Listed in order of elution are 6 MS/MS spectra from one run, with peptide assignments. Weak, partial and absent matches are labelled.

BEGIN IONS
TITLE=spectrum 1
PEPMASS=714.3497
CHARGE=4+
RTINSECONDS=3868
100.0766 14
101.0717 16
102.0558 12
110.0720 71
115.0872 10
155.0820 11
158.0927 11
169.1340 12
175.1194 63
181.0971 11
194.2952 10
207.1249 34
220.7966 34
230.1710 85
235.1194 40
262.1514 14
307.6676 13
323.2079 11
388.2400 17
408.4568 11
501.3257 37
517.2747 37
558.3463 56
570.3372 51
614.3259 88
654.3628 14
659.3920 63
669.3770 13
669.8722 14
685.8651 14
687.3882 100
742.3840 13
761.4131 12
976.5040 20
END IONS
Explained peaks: Q immonium (101.0717); E immonium (102.0558); H immonium (110.0720); y1-17 (158.0927); y1 (175.1194); int(PH-28) (207.1249); intact tag (230.1710); int(PH) (235.1194); y2 (262.1514); y6(2+) (307.6676); b2 (388.2400); b3 (501.3257); y5 (517.2747); b4 (558.3463); y6 (614.3259); a5 (659.3920); b5-18 (669.3770); b5 (687.3882); y7 (742.3840); y9 (976.5040)
Leading candidate: (tmt)-SALGEPIS(ph)PTGDHHGLPHQPPASSR
Match confidence: 80%
Could also be: (tmt)-SALGEPISPT(ph)GDHHGLPHQPPASSR, probability 10%
The fragments leave the site open.
Protein match: von Willebrand factor A domain-containing protein 5B2 (Vwa5b2, Q3UR50)
Precursor neutral mass: 2853.370 Da

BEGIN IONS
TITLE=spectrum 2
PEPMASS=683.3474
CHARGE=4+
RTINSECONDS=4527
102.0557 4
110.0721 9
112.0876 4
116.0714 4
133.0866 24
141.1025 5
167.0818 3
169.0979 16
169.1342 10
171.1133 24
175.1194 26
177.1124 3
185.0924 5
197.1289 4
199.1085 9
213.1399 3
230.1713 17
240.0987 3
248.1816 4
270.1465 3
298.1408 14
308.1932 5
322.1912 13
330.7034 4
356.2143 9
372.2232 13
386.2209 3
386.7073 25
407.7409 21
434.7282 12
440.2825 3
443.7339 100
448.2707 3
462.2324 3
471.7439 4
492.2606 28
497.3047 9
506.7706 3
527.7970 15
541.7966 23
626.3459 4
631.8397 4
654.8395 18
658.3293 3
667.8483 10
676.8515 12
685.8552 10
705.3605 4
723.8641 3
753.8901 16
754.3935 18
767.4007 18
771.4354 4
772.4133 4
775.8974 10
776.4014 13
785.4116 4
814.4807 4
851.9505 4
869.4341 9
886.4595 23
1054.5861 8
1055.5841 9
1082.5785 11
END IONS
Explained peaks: E immonium (102.0557); R-17 immonium (112.0876); int(PA-28) (141.1025); int(PA) (169.0979); int(PV-28) (169.1342); int(PT-28) (171.1133); y1 (175.1194); int(PV) (197.1289); int(PT) (199.1085); intact tag (230.1713); int(TPA) (270.1465); int(PAE) (298.1408); b4(2+) (322.1912); b5(2+) (386.2209); y7(2+) (386.7073); b6-18(2+) (434.7282); b2-17 (440.2825); b6(2+) (443.7339); y4 (462.2324); y9-98(2+) (471.7439); b7(2+) (492.2606); b3-17 (497.3047); b8(2+) (541.7966); b4-17 (626.3459); b10-18(2+) (631.8397); y6-17 (658.3293); y13-98(2+) (676.8515); b5 (771.4354); y7 (772.4133); y15-98(2+) (775.8974); y15-98(2+) M+1 (776.4014); b6-17 (869.4341); b6 (886.4595); a8 (1054.5861); a8 M+1 (1055.5841); b8 (1082.5785)
Leading candidate: (tmt)-RAGEQDPVPTPAELTS(ph)PGRASER
Match confidence: 65%
Could also be: (tmt)-RAGEQDPVPT(ph)PAELTSPGRASER, probability 15%
The fragments leave the site open.
Protein match: Sorbin and SH3 domain-containing protein 1 (Sorbs1, Q62417)
Precursor neutral mass: 2729.360 Da

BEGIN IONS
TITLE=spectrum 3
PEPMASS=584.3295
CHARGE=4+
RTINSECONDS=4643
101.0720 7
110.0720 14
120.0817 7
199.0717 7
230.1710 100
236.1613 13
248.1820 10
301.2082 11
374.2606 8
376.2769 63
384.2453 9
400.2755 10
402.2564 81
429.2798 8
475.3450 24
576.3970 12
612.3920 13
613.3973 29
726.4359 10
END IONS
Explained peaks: intact tag (230.1710); b1 (301.2082); a2 (374.2606); y1 (376.2769); b2-18 (384.2453); b2 (402.2564); y2 (475.3450); y3 (576.3970); b4 (612.3920); y9(2+) (613.3973); b5 (726.4359)
Leading candidate: (tmt)-ATPLNSES(ph)PVRTPVTVK(tmt)
Match confidence: 80%
Could also be: (tmt)-ATPLNS(ph)ESPVRTPVTVK(tmt), probability 15%
The fragments leave the site open.
Protein match: C2 domain-containing protein 2 (C2cd2, E9Q3C1)
Precursor neutral mass: 2333.289 Da

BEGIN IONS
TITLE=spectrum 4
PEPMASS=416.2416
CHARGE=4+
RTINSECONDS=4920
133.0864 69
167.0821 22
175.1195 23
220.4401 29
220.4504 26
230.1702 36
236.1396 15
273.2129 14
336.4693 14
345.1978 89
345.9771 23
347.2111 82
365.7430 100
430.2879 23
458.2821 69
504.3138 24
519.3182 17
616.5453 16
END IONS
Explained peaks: y1 (175.1195); intact tag (230.1702); b1 (345.1978); y4(2+) (365.7430); a2 (430.2879); b2 (458.2821)
Leading candidate: (tmt)-DLPS(ph)PLPTK(tmt)R
Match confidence: 90%
Could also be: none close
PTMs: a TMT 6/10/11-plex tag on the N-terminus, phosphorylation on S4 and a TMT 6/10/11-plex tag on K9
Molecular formula: C66[13C]8H127N16[15N]2O22P
Mass error: +3.2 ppm
Bond coverage: 4 of 9
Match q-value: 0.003
Protein match: Cold shock domain-containing protein C2 (Csdc2, Q91YQ3)
Precursor neutral mass: 1660.937 Da

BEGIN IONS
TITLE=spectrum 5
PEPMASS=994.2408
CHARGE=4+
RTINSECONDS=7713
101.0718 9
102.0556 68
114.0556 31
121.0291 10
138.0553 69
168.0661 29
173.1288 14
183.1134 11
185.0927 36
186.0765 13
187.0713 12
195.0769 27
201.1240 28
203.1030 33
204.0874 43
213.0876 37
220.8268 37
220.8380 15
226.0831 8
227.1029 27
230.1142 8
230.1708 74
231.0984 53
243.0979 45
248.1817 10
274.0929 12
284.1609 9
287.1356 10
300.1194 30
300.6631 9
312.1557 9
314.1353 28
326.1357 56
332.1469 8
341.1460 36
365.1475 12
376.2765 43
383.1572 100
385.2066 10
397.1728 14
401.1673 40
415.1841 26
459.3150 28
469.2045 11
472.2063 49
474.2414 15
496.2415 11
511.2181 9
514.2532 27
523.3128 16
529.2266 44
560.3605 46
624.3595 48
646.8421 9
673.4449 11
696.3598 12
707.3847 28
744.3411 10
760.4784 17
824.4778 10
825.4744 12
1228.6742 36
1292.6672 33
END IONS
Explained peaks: Q immonium (101.0718); E immonium (102.0556); b1 (114.0556); int(TGA) (230.1142); intact tag (230.1708); b2 (243.0979); int(TGAG) (287.1356); int(TET-18) (314.1353); b3-18 (326.1357); int(TET) (332.1469); int(PEN) (341.1460); y1 (376.2765); b4-18 (383.1572); b4 (401.1673); y2-64 (459.3150); int(PENQ) (469.2045); b5 (472.2063); b6-18 (511.2181); y2 (523.3128); b6 (529.2266); y3-64 (560.3605); y3 (624.3595); y9(2+) (646.8421); y4-64 (673.4449); y5-64 (760.4784); y5 (824.4778); y9-64 (1228.6742); y9 (1292.6672)
Leading candidate: (ac)-AETGAGISETVTETTVTETTVTETTEPENQSLTM(ox)K(tmt)
Match confidence: 90%
Could also be: none close
PTMs: acetylation on the N-terminus, oxidation on M34 and a TMT 6/10/11-plex tag on K35
Molecular formula: C161[13C]4H274N39[15N]O70S
Mass error: +10.2 ppm
Bond coverage: 10 of 34
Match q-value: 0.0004
Protein match: E3 ubiquitin-protein ligase PPP1R11 (Ppp1r11, A5A4Y9)
Precursor neutral mass: 3972.934 Da

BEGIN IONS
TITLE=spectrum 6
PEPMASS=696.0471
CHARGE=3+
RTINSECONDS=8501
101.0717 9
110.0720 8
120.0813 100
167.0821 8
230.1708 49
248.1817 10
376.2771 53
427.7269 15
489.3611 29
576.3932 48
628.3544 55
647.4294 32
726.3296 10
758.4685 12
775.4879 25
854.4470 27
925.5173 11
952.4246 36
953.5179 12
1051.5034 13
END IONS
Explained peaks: Q immonium (101.0717); F immonium (120.0813); intact tag (230.1708); y1 (376.2771); y2 (489.3611); y3 (576.3932); b4-98 (628.3544); y4 (647.4294); b4 (726.3296); y5-17 (758.4685); y5 (775.4879); b6-98 (854.4470); b6 (952.4246); b7-98 (953.5179); b7 (1051.5034)
Leading candidate: (tmt)-TIS(ph)DPEVFLQASLK(tmt)
Match confidence: 75%
Could also be: (tmt)-T(ph)ISDPEVFLQASLK(tmt), probability 25%
The fragments leave the site open.
Protein match: Rho guanine nucleotide exchange factor 7 (Arhgef7, Q9ES28)
Precursor neutral mass: 2085.119 Da

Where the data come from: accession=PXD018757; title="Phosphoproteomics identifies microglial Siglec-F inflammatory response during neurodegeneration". This sample is of Mus musculus origin. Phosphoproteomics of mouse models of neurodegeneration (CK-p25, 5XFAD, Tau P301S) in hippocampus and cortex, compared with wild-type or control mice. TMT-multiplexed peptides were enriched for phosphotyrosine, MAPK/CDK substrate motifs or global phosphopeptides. The sample: method: TMT labelled, phosphopeptide enrichment, LC-MS/MS. The sample was digested using trypsin. Fragment ions were generated by HCD.